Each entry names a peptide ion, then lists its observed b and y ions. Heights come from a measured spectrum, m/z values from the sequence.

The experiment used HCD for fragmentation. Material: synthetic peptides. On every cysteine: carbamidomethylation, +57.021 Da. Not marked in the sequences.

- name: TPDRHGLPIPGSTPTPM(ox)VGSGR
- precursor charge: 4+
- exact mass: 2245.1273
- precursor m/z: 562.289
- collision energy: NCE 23
m/z        Height     ion
199.108    5.33       b2
332.662    2.98       b6 2+
360.179    100.00     y7 2+
376.194    20.56      y4
389.204    24.17      b7 2+
437.730    15.50      b8 2+
459.229    23.08      y9 2+
470.236    3.03       b4
475.262    17.91      y5
494.272    71.97      b9 2+
509.935    4.50       b15 3+
542.286    12.05      b16 3+
614.825    7.95       b12 2+
622.298    30.49      y6
630.306    8.43       y13 2+
643.328    7.95       b19 3+
664.316    3.49       b6
665.349    46.39      b13 2+
672.339    4.86       b20 3+
683.350    2.86       y20 3+
713.875    2.47       b14 2+
719.350    47.31      y7
735.375    2.43       y15 2+
764.399    51.17      b15 2+
777.400    30.98      b7
820.398    3.55       y8
886.443    6.19       b17 2+
917.451    10.44      y9
987.537    20.23      b9
END

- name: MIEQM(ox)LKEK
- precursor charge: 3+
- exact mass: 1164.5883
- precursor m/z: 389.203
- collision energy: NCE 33
m/z        Height     ion
147.113    100.00     y1
245.132    22.14      b2
276.155    84.33      y2
332.689    9.48       y5 2+
396.718    14.51      y6 2+
404.250    92.33      y3
461.239    22.99      y7 2+
517.334    62.30      y4
517.781    14.94      y8 2+
664.370    50.49      y5
792.428    24.08      y6
921.471    33.47      y7
END

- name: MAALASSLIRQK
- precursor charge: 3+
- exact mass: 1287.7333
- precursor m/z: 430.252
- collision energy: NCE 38
m/z        Height     ion
147.113    10.66      y1
203.085    52.34      b2
272.682    1.66       y4 2+
274.122    24.96      b3
275.171    5.62       y2
329.224    8.04       y5 2+
372.740    12.81      y6 2+
387.206    1.73       b4
416.256    35.13      y7 2+
431.272    30.57      y3
451.775    16.17      y8 2+
508.317    6.37       y9 2+
543.835    2.93       y10 2+
544.357    54.64      y4
579.354    1.98       y11 2+
657.441    33.94      y5
744.473    54.59      y6
831.505    100.00     y7
902.542    98.93      y8
1015.626   9.43       y9
1086.663   0.74       y10
END

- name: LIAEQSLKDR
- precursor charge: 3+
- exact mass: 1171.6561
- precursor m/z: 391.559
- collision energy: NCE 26
m/z        Height     ion
175.119    5.99       y1
227.175    6.37       b2
290.146    2.91       y2
309.682    0.71       y5 2+
373.711    10.49      y6 2+
418.241    6.79       y3
438.233    11.24      y7 2+
473.751    100.00     y8 2+
530.293    22.67      y9 2+
531.325    5.05       y4
618.357    17.87      y5
746.416    15.75      y6
875.458    4.52       y7
946.495    1.80       y8
END

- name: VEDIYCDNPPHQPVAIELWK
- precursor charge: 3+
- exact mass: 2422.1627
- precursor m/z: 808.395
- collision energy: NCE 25
m/z        Height     ion
147.113    4.43       y1
229.118    52.34      b2
333.192    6.40       y2
344.145    78.08      b3
446.276    3.63       y3
457.229    19.03      b4
478.284    1.08       y8 2+
542.313    1.52       y9 2+
575.319    3.61       y4
610.843    3.72       y10 2+
620.293    7.09       b5
659.369    4.73       y11 2+
707.896    57.13      y12 2+
759.440    3.33       y6
764.917    18.16      y13 2+
780.323    1.79       b6
822.431    18.96      y14 2+
895.350    1.44       b7
902.446    51.46      y15 2+
955.561    11.23      y8
983.978    100.00     y16 2+
1040.520   14.20      y17 2+
1083.620   1.94       y9
1098.033   53.08      y18 2+
1162.554   8.36       y19 2+
1317.731   3.38       y11
1414.784   3.10       y12
END

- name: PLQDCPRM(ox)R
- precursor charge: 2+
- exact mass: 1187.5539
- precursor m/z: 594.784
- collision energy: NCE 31
m/z        Height     ion
175.119    21.19      y1
211.144    16.20      b2
339.203    9.95       b3
368.173    100.00     y5 2+
454.230    54.44      b4
489.716    17.97      y7 2+
735.339    27.34      y5
END

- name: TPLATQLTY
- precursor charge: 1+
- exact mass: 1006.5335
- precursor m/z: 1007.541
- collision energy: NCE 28
m/z        Height     ion
182.081    1.79       y1
199.108    10.16      b2
312.192    28.74      b3
383.229    70.80      b4
396.213    10.79      y3
484.277    46.51      b5
524.271    11.33      y4
612.335    91.85      b6
625.319    10.78      y5
696.356    3.50       y6
725.419    100.00     b7
809.440    6.11       y7
826.467    37.38      b8
906.493    10.35      y8
END

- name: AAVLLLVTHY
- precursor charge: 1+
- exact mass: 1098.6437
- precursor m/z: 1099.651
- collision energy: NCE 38
m/z        Height     ion
143.081    7.65       b2
242.150    100.00     b3
319.140    48.83      y2
355.234    79.44      b4
420.188    23.74      y3
468.318    53.86      b5
519.256    7.50       y4
581.402    11.15      b6
632.340    4.00       y5
END

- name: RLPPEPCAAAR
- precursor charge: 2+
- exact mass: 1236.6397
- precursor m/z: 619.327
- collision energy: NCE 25
m/z        Height     ion
175.119    32.96      y1
270.192    45.90      b2
484.735    39.28      y9 2+
496.753    15.30      b9 2+
532.271    14.25      b10 2+
593.341    81.20      b5
645.314    100.00     y6
871.409    14.50      y8
968.462    71.88      y9
992.498    13.06      b9
1063.535   27.37      b10
1081.546   30.44      y10
END